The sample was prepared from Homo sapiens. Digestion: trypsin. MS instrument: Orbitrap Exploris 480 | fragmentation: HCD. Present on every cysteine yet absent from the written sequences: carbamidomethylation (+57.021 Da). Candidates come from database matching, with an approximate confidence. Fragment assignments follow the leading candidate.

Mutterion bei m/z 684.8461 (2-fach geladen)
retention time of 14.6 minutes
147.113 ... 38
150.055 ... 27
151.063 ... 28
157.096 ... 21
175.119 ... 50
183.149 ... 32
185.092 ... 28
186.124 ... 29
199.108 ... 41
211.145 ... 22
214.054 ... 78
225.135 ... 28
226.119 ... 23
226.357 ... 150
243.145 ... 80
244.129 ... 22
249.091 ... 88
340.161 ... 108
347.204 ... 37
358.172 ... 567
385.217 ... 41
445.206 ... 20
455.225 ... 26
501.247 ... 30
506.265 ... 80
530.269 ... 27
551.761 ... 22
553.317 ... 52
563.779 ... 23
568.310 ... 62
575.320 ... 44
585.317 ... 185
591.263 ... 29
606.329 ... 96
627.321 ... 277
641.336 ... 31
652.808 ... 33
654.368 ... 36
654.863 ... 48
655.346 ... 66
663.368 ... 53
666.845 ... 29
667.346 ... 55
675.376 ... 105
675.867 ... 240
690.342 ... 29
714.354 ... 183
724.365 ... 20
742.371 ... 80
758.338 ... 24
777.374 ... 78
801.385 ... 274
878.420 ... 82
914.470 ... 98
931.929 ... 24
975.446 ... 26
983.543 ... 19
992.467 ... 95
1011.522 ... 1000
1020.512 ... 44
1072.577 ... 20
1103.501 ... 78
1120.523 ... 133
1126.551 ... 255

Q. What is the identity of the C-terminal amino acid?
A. Arginine, R.

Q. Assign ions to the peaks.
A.
- y1 +R, 175.119
- y6, 530.269
- y7 +P, 627.321
- y8 +S, 714.354
- y9 +S, 801.385
- y10 +L, 914.470
- y11 +P, 1011.522
- y11++, 506.265
- y12 +D, 1126.551
- y12++, 563.779
- b3 +GGK, 243.145
- b4 +D, 358.172
- b5 +P, 455.225
- b6 +L, 568.310
- b7 +S, 655.346
- b8 +S, 742.371
- b3-H2O, 225.135
- b3-NH3, 226.119
- b4-H2O, 340.161
- b8-H2O, 724.365
- int. SP-CO, 157.096
- int. PL-CO, 183.149
- int. SP, 185.092
- int. GK, 186.124
- int. PL, 211.145
- int. KD, 244.129

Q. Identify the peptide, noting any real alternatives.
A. GGKDPLSSPGGPGSR (prob. 0.99)

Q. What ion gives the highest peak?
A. m/z 1011.522 represents y11, namely the last 11 residues (PLSSPGGPGSR), charge 1+.

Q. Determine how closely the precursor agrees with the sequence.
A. Using the theoretical m/z of 684.8469, one obtains an error of -1.2 ppm.

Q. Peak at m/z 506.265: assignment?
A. m/z 506.265 is labelled y11++, which refers to the last 11 residues (PLSSPGGPGSR), charge 2+.